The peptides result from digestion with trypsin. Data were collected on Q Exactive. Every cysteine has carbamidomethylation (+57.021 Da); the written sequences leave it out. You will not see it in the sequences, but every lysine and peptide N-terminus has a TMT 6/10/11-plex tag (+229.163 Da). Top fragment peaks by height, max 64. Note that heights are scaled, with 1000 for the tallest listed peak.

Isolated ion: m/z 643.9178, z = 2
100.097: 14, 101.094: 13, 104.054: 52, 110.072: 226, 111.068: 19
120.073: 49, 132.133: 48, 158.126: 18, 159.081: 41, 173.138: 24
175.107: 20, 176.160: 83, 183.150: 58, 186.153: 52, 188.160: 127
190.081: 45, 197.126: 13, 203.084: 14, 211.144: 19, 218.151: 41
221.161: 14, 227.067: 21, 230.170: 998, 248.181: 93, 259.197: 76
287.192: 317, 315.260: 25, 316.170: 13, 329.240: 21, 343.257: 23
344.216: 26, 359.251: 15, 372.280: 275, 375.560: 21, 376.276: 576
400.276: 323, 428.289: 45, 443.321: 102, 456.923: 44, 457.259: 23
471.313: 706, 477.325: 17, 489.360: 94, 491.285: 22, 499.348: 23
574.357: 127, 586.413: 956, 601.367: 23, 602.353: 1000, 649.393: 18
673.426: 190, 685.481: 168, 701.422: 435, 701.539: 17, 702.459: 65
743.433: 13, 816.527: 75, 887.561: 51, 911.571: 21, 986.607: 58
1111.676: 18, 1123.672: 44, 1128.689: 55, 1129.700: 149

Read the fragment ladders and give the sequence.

At charge 2+, a precursor m/z of 643.9178 gives a neutral mass of 1285.821 Da.

y ions: C-terminus first, starting mass water plus a proton (19.018):
y1 376.276: +357.258 = K(+229.16)
y2 489.360: +113.084 = L/I
y3 586.413: +97.053 = P
y4 685.481: +99.068 = V
y5 816.527: +131.046 = M
y6 887.561: +71.034 = A
Last y ion to MH+: 399.27 = a gap that could be A + V, or G + L/I, after taking off the terminal +229.16

b ladder from the N-terminus, baseline proton = 1.007:
b1 287.192: +286.185 = G with the terminal +229.16
b2 400.276: +113.084 = L/I
b3 471.313: +71.037 = A
b4 602.353: +131.040 = M
b5 701.422: +99.069 = V
Between the last b ion and the whole peptide (MH+ - H2O): 567.40 = a gap, not read here

The matched peptide is GLAMVPLK, calculated mass 1285.820 Da. The masses do not tell L from I, so that choice is not read from the ladders.

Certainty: 99%
Peaks accounted for: 104.054 imm(M); 183.150 int. PL-CO; 203.084 int. AM; 211.144 int. PL; 230.170 whole tag; 259.197 a1+; 287.192 b1+; 316.170 int. LAM; 359.251 y1-NH3+; 372.280 a2+; 376.276 y1+; 400.276 b2+; 443.321 a3+; 471.313 b3+; 489.360 y2+; 574.357 a4+; 586.413 y3+; 602.353 b4+; 673.426 a5+; 685.481 y4+; 701.422 b5+; 816.527 y5+; 887.561 y6+